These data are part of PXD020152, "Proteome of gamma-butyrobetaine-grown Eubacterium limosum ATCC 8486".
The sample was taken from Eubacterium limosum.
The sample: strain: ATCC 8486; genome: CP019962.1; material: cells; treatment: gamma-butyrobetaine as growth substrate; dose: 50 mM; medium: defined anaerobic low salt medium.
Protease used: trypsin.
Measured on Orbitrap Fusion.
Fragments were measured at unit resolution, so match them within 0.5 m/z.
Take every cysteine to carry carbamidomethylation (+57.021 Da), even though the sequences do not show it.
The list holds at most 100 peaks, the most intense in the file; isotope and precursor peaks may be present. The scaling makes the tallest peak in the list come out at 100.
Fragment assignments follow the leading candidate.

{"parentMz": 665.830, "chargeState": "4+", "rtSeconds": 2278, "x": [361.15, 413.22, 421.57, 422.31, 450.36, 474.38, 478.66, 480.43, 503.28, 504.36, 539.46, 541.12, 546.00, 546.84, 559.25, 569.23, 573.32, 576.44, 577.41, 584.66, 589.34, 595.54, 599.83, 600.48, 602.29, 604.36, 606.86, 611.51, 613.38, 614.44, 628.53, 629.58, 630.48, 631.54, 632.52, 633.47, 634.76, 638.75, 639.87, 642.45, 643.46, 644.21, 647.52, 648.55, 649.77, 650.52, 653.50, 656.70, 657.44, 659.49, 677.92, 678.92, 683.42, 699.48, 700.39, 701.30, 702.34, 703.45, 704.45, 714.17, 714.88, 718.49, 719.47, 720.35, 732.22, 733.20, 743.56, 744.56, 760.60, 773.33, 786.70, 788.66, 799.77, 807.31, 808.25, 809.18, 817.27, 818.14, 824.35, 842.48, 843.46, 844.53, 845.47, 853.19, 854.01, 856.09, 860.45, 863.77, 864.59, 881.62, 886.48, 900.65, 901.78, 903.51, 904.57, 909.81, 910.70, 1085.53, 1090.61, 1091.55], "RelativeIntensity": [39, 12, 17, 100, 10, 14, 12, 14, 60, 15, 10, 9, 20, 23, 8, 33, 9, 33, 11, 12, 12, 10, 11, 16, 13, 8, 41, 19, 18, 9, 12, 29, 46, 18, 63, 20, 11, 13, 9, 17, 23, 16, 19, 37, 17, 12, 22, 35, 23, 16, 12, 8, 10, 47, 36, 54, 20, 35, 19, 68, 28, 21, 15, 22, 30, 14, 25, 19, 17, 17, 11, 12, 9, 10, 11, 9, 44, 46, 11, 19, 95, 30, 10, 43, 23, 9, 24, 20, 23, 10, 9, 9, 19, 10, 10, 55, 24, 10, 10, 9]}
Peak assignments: 503.28 y4; 843.46 y8; 632.52 y11 2+; 732.22 y13 2+; 788.66 y14 2+; 817.27 y15 2+; 630.48 b7; 743.56 b8; 842.48 b9; 1085.53 b12; 699.48 b15 2+; 853.19 b17 2+; 909.81 b18 2+; 881.62 y16 2+ or b10-H2O; 504.36 y4 iso1; 631.54 b7 iso1; 844.53 y8 iso1
Best candidate: TAADAAEIVGEGLQAFCIPGSVAEQR
Confidence: 0.99
Modified residues: only the fixed ones; Formula: C113H182N32O40S; Share of listed intensity explained: 28%; Species: Eubacterium limosum; Observed mass: 2659.291 Da